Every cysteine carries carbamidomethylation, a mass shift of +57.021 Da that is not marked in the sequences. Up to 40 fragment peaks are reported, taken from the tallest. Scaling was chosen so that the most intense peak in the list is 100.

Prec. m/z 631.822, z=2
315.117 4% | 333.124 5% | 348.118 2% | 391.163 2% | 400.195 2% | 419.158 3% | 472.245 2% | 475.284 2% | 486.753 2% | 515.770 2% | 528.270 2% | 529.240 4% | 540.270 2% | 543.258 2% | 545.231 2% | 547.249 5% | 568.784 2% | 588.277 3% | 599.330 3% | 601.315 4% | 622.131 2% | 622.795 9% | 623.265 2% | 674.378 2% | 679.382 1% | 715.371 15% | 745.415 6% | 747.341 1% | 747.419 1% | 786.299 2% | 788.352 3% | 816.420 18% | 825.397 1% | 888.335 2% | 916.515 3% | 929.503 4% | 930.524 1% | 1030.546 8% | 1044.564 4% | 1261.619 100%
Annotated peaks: 475.284 (y4), 674.378 (y6), 745.415 (y7), 1044.564 (y10), 348.118 (b3), 419.158 (b4), 788.352 (b8), 391.163 (a4)
Top hit: AM(ox)EAVAAQGKAK(lac)
Match probability: 0.20
Runners-up: AM(ox)EAVAAQGK(lac)AK 0.20; something else 0.60
The doubt is over which residue is modified.

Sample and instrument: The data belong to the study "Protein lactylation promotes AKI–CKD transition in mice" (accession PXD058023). The sample comes from Mus musculus. The study asks whether protein lactylation drives the transition from acute kidney injury to chronic kidney disease in mice. Severe and moderate ischemic AKI models (35 or 25 min bilateral renal ischemia) were compared, and the lactylome of kidney tissue was profiled over time after injury. Conditions of this sample: material: kidney. The digestion used trypsin. The measurements were made on timsTOF Pro. Fragment peaks have been charge-reduced to 1+ wherever their charge could be determined.